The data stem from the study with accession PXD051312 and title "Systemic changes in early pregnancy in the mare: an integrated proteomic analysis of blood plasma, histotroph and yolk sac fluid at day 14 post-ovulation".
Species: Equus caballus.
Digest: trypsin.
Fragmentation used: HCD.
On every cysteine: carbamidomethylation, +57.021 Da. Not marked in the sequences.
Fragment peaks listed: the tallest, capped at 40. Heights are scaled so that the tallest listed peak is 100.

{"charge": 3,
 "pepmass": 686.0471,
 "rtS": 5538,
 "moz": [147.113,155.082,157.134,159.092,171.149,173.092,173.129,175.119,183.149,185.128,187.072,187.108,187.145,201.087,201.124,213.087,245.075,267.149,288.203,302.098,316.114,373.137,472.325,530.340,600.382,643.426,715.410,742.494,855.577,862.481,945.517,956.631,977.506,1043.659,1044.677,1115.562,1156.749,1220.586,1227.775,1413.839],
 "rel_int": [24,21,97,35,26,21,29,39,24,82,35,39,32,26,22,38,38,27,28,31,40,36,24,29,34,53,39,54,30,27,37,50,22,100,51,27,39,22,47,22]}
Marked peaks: y(1) +K at 147.113; y(4) +NRL at 530.340; y(5) +L at 643.426; y(6) +V at 742.494; y(7) +L at 855.577; y(8) +T at 956.631; y(9) +S at 1043.659; y(10) +L at 1156.749; y(11) +A at 1227.775; y(13) +GE at 1413.839; b(2) +IA at 185.128; a(2) at 157.134; AE-28 internal at 173.092; LS-28 internal at 173.129; GE internal at 187.072; AE internal at 201.087; LS internal at 201.124; ED internal at 245.075; DGE internal at 302.098; AED internal at 316.114; DGEA internal at 373.137
Suggested sequence: IAEDVDGEALSTLVLNRLK
Conf.: confident
Formula: C89H154N24O31
Monoisotopic mass: 2055.1212 Da
Share of listed intensity explained: 60%
Bond coverage: 11 of 18
Precursor neutral mass: 2055.119 Da
Residues whose order the peaks leave open: I1-A2, E3-D6, G7-E8, N16-L18